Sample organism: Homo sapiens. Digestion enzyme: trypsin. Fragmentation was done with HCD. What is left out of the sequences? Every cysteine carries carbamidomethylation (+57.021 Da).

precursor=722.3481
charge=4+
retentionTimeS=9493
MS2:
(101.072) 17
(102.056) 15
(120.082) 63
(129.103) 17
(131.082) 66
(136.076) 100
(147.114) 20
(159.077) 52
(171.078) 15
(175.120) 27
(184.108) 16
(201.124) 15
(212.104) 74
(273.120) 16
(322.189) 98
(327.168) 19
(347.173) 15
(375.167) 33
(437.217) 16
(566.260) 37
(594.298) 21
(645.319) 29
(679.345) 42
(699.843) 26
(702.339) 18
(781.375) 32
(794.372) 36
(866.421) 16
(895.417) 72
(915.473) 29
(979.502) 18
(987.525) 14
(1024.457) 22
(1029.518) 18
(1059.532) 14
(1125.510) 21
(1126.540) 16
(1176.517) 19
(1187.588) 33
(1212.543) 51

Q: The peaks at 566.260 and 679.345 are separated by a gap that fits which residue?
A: Subtraction gives 113.085, which matches the residue mass of leucine or isoleucine (L/I) (113.084).

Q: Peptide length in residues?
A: 25 residues.

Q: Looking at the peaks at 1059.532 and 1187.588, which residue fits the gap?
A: Observed 128.056, residue mass 128.059, matched to glutamine (Q).

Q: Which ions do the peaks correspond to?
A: 175.120: y1+ +R, 322.189: y2+ +F, 437.217: y3+ +D, 566.260: y4+ +E, 679.345: y5+ +I, 794.372: y6+ +D, 895.417: y7+ +T, 1024.457: y8+ +E, 1125.510: y9+ +T, 1212.543: y10+ +S, 159.077: b2+ +SA, 273.120: b3+ +N, 1059.532: b10+, 1187.588: b11+ +Q, 594.298: b11++, 699.843: b13++ +PN, 781.375: b14++ +Y, 131.082: a2+, 184.108: NP-CO internal, 201.124: LS internal, 212.104: NP internal, 375.167: PNY internal, 101.072: imm Q, 102.056: imm E, 120.082: imm F, 136.076: imm Y

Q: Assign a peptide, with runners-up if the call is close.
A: SANPQDHPVIQPNYLSTETDIEDFR 0.99

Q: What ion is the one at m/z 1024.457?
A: m/z 1024.457 corresponds to y8+, i.e. the last 8 residues (ETDIEDFR), charge 1+.

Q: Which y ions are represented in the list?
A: y1, y2, y3, y4, y5, y6, y7, y8, y9 and y10.

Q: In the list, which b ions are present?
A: b2, b3, b10, b11, b13 and b14.

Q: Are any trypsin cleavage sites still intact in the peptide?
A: Count: 0.